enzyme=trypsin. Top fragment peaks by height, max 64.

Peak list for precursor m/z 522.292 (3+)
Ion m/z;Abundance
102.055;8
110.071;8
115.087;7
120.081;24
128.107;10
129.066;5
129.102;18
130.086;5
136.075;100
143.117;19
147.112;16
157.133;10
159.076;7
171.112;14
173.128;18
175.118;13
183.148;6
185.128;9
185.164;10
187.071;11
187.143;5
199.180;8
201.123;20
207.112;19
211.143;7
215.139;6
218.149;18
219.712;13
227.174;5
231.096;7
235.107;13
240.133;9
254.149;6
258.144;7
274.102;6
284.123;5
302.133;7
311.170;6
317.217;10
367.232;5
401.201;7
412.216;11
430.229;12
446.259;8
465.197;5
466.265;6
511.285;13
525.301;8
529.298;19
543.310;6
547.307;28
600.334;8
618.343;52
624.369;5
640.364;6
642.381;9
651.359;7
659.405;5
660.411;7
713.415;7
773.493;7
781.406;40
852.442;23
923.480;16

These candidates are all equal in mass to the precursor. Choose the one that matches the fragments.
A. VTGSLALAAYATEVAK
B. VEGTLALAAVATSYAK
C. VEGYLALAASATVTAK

A, that is, VTGSLALAAYATEVAK. The counts of b and y ions that match are 14 for A, 3 for B and 3 for C.

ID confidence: 99%
Peak identities: 147.11 -> y1; 218.15 -> y2; 317.22 -> y3; 446.26 -> y4; 547.31 -> y5; 618.34 -> y6; 781.41 -> y7; 852.44 -> y8; 923.48 -> y9; 201.12 -> b2; 258.14 -> b3; 529.30 -> b6; 642.38 -> b7; 713.42 -> b8; 129.10 -> y1-H2O; 130.09 -> y1-NH3; 600.33 -> y6-H2O; 240.13 -> b3-H2O; 511.29 -> b6-H2O; 624.37 -> b7-H2O; 173.13 -> a2; 143.12 -> VA-CO internal; 157.13 -> LA-CO internal; 159.08 -> TG internal; 171.11 -> VA internal; 185.13 -> LA internal; 207.11 -> AY-CO internal; 231.10 -> TE internal; 235.11 -> AY internal; 284.12 -> ATE-H2O internal; 302.13 -> ATE internal; 401.20 -> ATEV internal; 465.20 -> YATE internal; 102.06 -> E immonium; 136.08 -> Y immonium